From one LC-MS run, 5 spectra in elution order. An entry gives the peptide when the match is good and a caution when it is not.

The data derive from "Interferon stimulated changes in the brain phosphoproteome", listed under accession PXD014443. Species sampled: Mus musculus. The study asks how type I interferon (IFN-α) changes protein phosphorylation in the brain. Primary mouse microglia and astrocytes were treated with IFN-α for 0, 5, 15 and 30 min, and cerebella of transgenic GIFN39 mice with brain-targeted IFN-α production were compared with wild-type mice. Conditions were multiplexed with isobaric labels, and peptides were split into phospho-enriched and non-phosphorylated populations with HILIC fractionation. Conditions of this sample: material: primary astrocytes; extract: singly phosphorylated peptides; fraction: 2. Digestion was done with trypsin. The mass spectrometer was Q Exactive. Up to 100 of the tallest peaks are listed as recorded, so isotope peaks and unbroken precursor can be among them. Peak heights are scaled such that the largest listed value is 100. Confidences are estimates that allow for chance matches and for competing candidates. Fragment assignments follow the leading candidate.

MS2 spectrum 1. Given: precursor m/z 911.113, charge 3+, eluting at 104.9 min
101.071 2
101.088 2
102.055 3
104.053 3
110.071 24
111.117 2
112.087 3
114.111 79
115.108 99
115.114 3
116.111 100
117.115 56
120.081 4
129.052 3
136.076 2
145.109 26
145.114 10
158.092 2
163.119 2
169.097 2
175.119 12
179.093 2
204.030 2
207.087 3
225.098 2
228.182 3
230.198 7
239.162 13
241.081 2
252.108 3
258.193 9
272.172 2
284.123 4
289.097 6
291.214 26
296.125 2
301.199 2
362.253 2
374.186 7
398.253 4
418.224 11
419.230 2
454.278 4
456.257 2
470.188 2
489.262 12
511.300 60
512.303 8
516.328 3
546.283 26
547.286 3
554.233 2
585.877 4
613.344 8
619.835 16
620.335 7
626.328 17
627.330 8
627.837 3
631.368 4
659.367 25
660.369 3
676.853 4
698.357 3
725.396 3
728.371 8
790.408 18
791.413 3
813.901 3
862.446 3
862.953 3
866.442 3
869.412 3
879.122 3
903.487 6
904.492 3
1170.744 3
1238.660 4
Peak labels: 101.071: Q immonium; 104.053: M immonium; 110.071: H immonium; 114.111: reporter ion; 115.108: reporter ion; 115.114: reporter ion; 116.111: reporter ion; 117.115: reporter ion; 136.076: Y immonium; 145.109: tag ion; 207.087: internal-SH-H2O; 225.098: internal-SH; 230.198: a1; 252.108: internal-HN; 258.193: b1; 289.097: internal-C[Carbamidomethyl]AG; 291.214: y1; 418.224: b2; 419.230: b2 M+1; 454.278: y2; 489.262: b3; 511.300: y3; 512.303: y3 M+1; 546.283: b4; 547.286: b4 M+1; 613.344: internal-PK[iTRAQ4plex]QD; 619.835: y8(2+); 620.335: y8(2+) M+1; 626.328: y4; 627.330: y4 M+1; 631.368: a5; 659.367: b5; 660.369: b5 M+1; 676.853: y9(2+); 698.357: b12-H3PO4(2+); 728.371: internal-PK[iTRAQ4plex]QDN[Deamidated]; 790.408: b6; 791.413: b6 M+1; 869.412: y6; 903.487: b7; 904.492: b7 M+1; 1238.660: y8
Best candidate: [iTRAQ4plex]-LC[Carbamidomethyl]AGIMIT[Phospho]ASHNPK[iTRAQ4plex]QDN[Deamidated]GYK[iTRAQ4plex] (prob. 0.90)
Formula: C106[13C]9H188N30[15N]3O37PS2
Cleavages seen: 14 of 19
Residues whose order the peaks leave open: T8-H11, P13-K14, Q15-D16

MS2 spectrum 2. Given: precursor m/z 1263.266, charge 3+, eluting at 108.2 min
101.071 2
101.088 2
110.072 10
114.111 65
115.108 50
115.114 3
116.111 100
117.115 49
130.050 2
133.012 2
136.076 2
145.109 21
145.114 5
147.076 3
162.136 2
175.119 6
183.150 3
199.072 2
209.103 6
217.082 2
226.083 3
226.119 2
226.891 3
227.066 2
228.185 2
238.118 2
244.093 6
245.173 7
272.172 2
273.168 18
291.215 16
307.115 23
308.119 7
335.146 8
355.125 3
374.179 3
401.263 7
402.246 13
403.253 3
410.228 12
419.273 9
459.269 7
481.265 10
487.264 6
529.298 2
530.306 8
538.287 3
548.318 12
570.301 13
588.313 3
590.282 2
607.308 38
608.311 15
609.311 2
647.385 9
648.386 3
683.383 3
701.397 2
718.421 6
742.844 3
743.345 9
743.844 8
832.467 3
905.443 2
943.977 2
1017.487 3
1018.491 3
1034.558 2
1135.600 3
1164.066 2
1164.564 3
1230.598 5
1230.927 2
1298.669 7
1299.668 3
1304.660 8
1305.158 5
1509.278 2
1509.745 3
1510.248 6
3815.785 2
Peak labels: 101.071: Q immonium; 110.072: H immonium; 114.111: reporter ion; 115.108: reporter ion; 115.114: reporter ion; 116.111: reporter ion; 117.115: reporter ion; 136.076: Y immonium; 145.109: tag ion; 199.072: internal-TD-H2O; 209.103: internal-HA; 217.082: internal-TD; 245.173: a1; 273.168: b1; 291.215: y1; 401.263: y2-H2O; 402.246: y2-NH3; 403.253: y2-NH3 M+1; 410.228: b2; 419.273: y2; 481.265: b3; 530.306: y3-H2O; 538.287: b4; 548.318: y3; 607.308: b5-H3PO4; 608.311: b5-H3PO4 M+1; 609.311: b5-H3PO4 M+2; 647.385: y4; 648.386: y4 M+1; 701.397: y5-NH3; 718.421: y5; 832.467: y6; 1017.487: b9-H3PO4; 1018.491: b9-H3PO4 M+1; 1034.558: y8; 1135.600: y9; 1298.669: y10; 1299.668: y10 M+1
Best candidate: [iTRAQ4plex]-QHAGS[Phospho]PPTDM[Oxidation]RPAPTSGFPISDYTTTNAVEQK[iTRAQ4plex] as its M+2 isotope (prob. 0.85) or other (prob. 0.15)
Formula: C154[13C]6H250N43[15N]2O57PS
Cleavages seen: 13 of 31
Residues whose order the peaks leave open: S5-D22

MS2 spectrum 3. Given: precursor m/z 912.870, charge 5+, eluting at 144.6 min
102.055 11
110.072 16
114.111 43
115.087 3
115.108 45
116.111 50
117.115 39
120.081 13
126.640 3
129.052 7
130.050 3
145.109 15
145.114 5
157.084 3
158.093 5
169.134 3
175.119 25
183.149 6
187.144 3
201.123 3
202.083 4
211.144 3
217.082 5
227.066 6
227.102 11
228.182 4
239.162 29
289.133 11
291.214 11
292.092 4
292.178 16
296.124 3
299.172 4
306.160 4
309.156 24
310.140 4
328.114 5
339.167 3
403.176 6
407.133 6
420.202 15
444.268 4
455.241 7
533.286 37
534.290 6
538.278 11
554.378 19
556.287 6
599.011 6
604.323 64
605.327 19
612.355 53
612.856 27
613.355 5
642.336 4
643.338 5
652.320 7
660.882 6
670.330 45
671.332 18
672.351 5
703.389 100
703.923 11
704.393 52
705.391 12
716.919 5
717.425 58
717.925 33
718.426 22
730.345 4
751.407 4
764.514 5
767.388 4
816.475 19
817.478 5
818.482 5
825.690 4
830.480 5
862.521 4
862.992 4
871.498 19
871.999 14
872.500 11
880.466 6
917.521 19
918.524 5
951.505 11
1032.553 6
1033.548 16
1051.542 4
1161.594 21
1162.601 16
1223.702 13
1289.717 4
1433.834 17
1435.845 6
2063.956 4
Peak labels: 102.055: E immonium; 114.111: reporter ion; 115.108: reporter ion; 116.111: reporter ion; 117.115: reporter ion; 120.081: F immonium; 145.109: tag ion; 158.093: y1-NH3; 175.119: y1; 183.149: internal-PI-CO; 202.083: internal-NS; 211.144: internal-PI; 217.082: internal-ES; 227.102: internal-PE; 289.133: y2-NH3; 292.178: b1; 299.172: internal-ALN; 306.160: y2; 403.176: y3-NH3; 407.133: internal-PQT[Phospho]; 420.202: y3; 444.268: internal-GNK[iTRAQ4plex]; 455.241: b2; 533.286: y4; 534.290: y4 M+1; 538.278: b3-H2O; 554.378: internal-PIAK[iTRAQ4plex]; 556.287: b3; 604.323: y5; 605.327: y5 M+1; 612.355: b8(2+); 612.856: b8(2+) M+1; 613.355: b8(2+) M+2; 642.336: a4; 643.338: a4 M+1; 652.320: b4-H2O; 660.882: b9(2+); 670.330: b4; 671.332: b4 M+1; 703.389: y6; 704.393: y6 M+1; 705.391: y6 M+2; 717.425: b10(2+); 717.925: b10(2+) M+1; 718.426: b10(2+) M+2; 764.514: internal-PIAK[iTRAQ4plex]PI; 767.388: b5; 816.475: y7; 817.478: y7 M+1; 818.482: y7 M+2; 871.498: b13-H3PO4(2+); 871.999: b13-H3PO4(2+) M+1; 872.500: b13-H3PO4(2+) M+2; 880.466: b6; 917.521: y8; 918.524: y8 M+1; 951.505: b7; 1032.553: y9; 1033.548: y9 M+1; 1161.594: y10; 1162.601: y10 M+1; 1223.702: b8; 1433.834: b10
Best candidate: [iTRAQ4plex]-FYTNPIAK[iTRAQ4plex]PIPQT[Phospho]PESVGNK[iTRAQ4plex]NNSSSNVEDTIVALNMR as its M+2 isotope (prob. 0.65) or [iTRAQ4plex]-FYTNPIAK[iTRAQ4plex]PIPQT[Phospho]PESVGN[Deamidated]K[iTRAQ4plex]NNSSSNVEDTIVALNMR as its M+1 isotope (prob. 0.05) or [iTRAQ4plex]-FYTNPIAK[iTRAQ4plex]PIPQT[Phospho]PESVGNK[iTRAQ4plex]NN[Deamidated]SSSNVEDTIVALNMR as its M+1 isotope (prob. 0.05) or [iTRAQ4plex]-FYTNPIAK[iTRAQ4plex]PIPQT[Phospho]PESVGNK[iTRAQ4plex]N[Deamidated]NSSSNVEDTIVALNMR as its M+1 isotope (prob. 0.05) or other (prob. 0.20)
The 1 Da shift has two readings: isotope or deamidation.

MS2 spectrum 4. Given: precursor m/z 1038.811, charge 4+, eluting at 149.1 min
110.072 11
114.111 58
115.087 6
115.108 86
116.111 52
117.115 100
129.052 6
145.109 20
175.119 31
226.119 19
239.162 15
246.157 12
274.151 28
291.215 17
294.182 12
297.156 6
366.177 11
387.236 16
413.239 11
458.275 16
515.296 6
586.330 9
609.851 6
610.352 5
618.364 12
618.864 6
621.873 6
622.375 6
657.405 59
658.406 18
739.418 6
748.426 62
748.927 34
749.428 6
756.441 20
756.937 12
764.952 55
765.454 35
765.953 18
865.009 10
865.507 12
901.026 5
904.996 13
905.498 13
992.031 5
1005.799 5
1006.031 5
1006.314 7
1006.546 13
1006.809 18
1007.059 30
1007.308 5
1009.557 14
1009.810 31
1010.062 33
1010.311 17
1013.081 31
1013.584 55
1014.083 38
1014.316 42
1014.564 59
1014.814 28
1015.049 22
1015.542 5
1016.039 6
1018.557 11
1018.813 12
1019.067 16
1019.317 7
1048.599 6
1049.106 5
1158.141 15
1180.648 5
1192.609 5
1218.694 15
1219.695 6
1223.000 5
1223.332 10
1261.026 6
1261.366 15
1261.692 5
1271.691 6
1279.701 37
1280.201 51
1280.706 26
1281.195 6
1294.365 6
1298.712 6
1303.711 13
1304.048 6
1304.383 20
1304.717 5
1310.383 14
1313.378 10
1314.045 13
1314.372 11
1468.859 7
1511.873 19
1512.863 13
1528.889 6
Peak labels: 114.111: reporter ion; 115.108: reporter ion; 116.111: reporter ion; 117.115: reporter ion; 145.109: tag ion; 175.119: y1; 226.119: internal-PQ; 246.157: a1; 274.151: b1; 294.182: internal-PPV; 297.156: internal-APQ; 387.236: b2; 458.275: b3; 515.296: b4; 586.330: b5; 609.851: y10-NH3(2+); 610.352: y10-NH3(2+) M+1; 618.364: y10(2+); 618.864: y10(2+) M+1; 621.873: b9(2+); 622.375: b9(2+) M+1; 657.405: y5; 658.406: y5 M+1; 748.426: b12-H3PO4(2+); 748.927: b12-H3PO4(2+) M+1; 749.428: b12-H3PO4(2+) M+2; 756.441: y13-NH3(2+); 756.937: y13-NH3(2+) M+1; 764.952: y13(2+); 765.454: y13(2+) M+1; 765.953: y13(2+) M+2; 865.009: y15(2+); 865.507: y15(2+) M+1; 1013.081: y18(2+); 1013.584: y18(2+) M+1; 1014.083: y18(2+) M+2; 1015.049: b17-H3PO4(2+); 1015.542: b17-H3PO4(2+) M+1; 1016.039: b17-H3PO4(2+) M+2; 1048.599: y19(2+); 1049.106: y19(2+) M+1; 1218.694: y10-NH3; 1219.695: y10-NH3 M+1; 1279.701: y23(2+); 1280.201: y23(2+) M+1; 1280.706: y23(2+) M+2; 1511.873: y13-NH3; 1528.889: y13
Best candidate: [iTRAQ4plex]-ELAGAK[iTRAQ4plex]VERPSS[Phospho]PFSMAPQASLPPVPPRLDLLQQR as its M+1 isotope (prob. 0.95) or [iTRAQ4plex]-ELAGAK[iTRAQ4plex]VERPS[Phospho]SPFSMAPQASLPPVPPRLDLLQQR as its M+1 isotope (prob. 0.05)
The peaks do not settle the modification site.
Formula: C176[13C]6H301N50[15N]2O54PS
Cleavages seen: 14 of 34
Residues whose order the peaks leave open: K6-R9, P10-S12, P13-M16, P18-A20, S21-L22, P23-V25, P26-D30, L31-Q34

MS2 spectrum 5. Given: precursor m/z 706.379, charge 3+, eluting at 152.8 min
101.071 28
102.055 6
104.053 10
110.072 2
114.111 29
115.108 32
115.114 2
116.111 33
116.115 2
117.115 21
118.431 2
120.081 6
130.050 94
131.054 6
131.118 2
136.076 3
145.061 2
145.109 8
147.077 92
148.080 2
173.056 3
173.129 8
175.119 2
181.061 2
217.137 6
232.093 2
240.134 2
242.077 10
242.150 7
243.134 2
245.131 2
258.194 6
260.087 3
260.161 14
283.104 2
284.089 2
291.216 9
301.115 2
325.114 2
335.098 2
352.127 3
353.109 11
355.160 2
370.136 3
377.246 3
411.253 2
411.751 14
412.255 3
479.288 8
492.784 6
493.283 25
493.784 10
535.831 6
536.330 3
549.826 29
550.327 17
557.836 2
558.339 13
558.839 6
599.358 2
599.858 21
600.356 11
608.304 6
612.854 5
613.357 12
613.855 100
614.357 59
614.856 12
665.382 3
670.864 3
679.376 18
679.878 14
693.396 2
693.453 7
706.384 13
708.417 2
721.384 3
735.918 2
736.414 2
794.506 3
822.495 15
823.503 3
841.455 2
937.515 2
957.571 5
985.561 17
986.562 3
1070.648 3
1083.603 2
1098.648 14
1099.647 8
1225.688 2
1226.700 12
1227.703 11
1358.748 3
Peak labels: 101.071: Q immonium; 102.055: E immonium; 104.053: M immonium; 114.111: reporter ion; 115.108: reporter ion; 115.114: reporter ion; 116.111: reporter ion; 116.115: reporter ion; 117.115: reporter ion; 130.050: y1-NH3; 131.054: y1-NH3 M+1; 136.076: Y immonium; 145.061: internal-GS; 145.109: tag ion; 147.077: y1; 148.080: y1 M+1; 173.056: internal-N[Deamidated]G; 217.137: internal-ML-CO; 242.077: internal-N[Deamidated]GS-H2O; 242.150: y2-H2O; 243.134: y2-NH3; 245.131: internal-ML; 258.194: b1; 260.087: internal-N[Deamidated]GS; 260.161: y2; 301.115: internal-QN[Deamidated]G; 411.751: b4(2+); 412.255: b4(2+) M+1; 493.283: b5(2+); 493.784: b5(2+) M+1; 549.826: b6(2+); 550.327: b6(2+) M+1; 613.855: b7(2+); 614.357: b7(2+) M+1; 614.856: b7(2+) M+2; 670.864: b8-NH3(2+); 679.376: b8(2+); 679.878: b8(2+) M+1; 693.453: b3; 735.918: b9(2+); 736.414: b9(2+) M+1; 794.506: a4; 822.495: b4; 823.503: b4 M+1; 957.571: a5; 985.561: b5; 986.562: b5 M+1; 1070.648: a6; 1098.648: b6; 1099.647: b6 M+1; 1226.700: b7; 1227.703: b7 M+1
Best candidate: [iTRAQ4plex]-LYK[iTRAQ4plex]EYLQMLQN[Deamidated]GSLQ (prob. 0.80) or [iTRAQ4plex]-LYK[iTRAQ4plex]EYLQMLQNGSLQ as its M+1 isotope (prob. 0.05) or other (prob. 0.15)
The 1 Da shift has two readings: isotope or deamidation.